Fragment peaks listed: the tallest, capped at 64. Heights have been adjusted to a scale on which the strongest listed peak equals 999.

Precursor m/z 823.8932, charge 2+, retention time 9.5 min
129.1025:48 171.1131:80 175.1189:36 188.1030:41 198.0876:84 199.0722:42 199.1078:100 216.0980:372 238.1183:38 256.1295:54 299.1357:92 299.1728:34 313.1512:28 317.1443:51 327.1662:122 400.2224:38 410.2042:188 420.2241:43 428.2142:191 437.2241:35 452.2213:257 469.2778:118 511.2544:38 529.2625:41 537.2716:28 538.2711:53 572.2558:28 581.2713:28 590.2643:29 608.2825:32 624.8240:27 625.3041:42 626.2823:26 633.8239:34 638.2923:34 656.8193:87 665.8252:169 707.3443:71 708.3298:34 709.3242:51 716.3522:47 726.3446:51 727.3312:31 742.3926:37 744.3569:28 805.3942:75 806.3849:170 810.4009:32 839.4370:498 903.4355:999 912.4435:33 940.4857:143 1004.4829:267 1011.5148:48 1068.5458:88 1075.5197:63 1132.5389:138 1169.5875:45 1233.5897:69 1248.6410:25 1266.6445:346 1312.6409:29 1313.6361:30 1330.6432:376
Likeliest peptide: NTTPTGATPPAGM(+15.99)ASTR
Certainty: 99%
PTMs: oxidation on M13; Mass error: -0.7 ppm; Matched intensity: 84%; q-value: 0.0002
Peak assignments: 171.1131 internal TP-CO; 175.1189 y1; 188.1030 a2; 198.0876 b2-H2O; 199.0722 b2-NH3; 199.1078 internal TP; 216.0980 b2; 238.1183 internal PTG-H2O; 256.1295 internal PTG; 299.1357 b3-H2O; 317.1443 b3; 327.1662 internal PTGA; 420.2241 y9-CH4SO^2; 428.2142 internal PTGAT; 452.2213 y9^2; 529.2625 y11-H2O^2; 581.2713 y5; 626.2823 b7-NH3; 633.8239 y14-CH4SO^2; 638.2923 y6; 656.8193 y14-H2O^2; 665.8252 y14^2; 707.3443 y15-H2O^2; 709.3242 y7; 716.3522 y15^2; 726.3446 b8-H2O; 727.3312 b8-NH3; 744.3569 b8; 806.3849 y8; 839.4370 y9-CH4SO; 903.4355 y9; 940.4857 y10-CH4SO; 1004.4829 y10; 1068.5458 y12-CH4SO; 1075.5197 y11; 1132.5389 y12; 1169.5875 y13-CH4SO; 1233.5897 y13; 1266.6445 y14-CH4SO; 1312.6409 y14-H2O; 1313.6361 y14-H2O 13C; 1330.6432 y14

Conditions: Recorded for this sample: strain: H9c2. Digestion: trypsin. How were the ions fragmented? By HCD.